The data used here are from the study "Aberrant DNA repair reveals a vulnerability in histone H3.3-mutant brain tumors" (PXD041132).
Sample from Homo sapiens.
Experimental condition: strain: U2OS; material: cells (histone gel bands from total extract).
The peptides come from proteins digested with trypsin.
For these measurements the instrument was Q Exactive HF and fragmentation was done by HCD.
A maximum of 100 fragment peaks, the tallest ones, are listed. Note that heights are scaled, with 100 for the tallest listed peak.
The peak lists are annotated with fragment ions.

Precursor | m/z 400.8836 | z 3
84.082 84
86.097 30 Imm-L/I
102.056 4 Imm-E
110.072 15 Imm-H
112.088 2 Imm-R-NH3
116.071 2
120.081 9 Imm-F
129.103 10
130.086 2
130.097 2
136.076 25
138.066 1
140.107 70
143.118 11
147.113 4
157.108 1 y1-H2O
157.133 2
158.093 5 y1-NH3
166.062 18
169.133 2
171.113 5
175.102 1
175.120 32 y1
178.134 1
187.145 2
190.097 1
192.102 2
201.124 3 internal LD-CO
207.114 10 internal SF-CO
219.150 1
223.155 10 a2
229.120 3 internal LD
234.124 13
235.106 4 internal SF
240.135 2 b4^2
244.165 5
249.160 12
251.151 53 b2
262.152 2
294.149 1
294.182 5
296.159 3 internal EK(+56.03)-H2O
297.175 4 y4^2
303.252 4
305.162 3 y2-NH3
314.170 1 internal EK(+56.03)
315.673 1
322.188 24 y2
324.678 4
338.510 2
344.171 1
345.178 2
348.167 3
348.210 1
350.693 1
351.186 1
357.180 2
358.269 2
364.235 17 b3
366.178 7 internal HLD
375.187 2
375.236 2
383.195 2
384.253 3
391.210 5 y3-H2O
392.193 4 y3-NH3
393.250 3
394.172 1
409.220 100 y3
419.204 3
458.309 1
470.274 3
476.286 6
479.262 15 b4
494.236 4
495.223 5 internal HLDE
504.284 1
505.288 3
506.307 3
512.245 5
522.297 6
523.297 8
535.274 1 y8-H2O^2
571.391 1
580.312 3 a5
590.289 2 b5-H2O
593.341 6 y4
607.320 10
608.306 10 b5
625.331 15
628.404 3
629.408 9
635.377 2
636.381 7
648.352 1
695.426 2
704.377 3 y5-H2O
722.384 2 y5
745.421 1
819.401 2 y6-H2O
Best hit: IHLDEK(+56.03)SFR
Est. probability: 0.90
Modifications: propionylation on K6 | Theoretical neutral mass: 1199.6299 Da | Mass error: -0.7 ppm | Intensity explained: 49% | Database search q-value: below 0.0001 | Taxon: Homo sapiens | Measured neutral mass: 1199.629 Da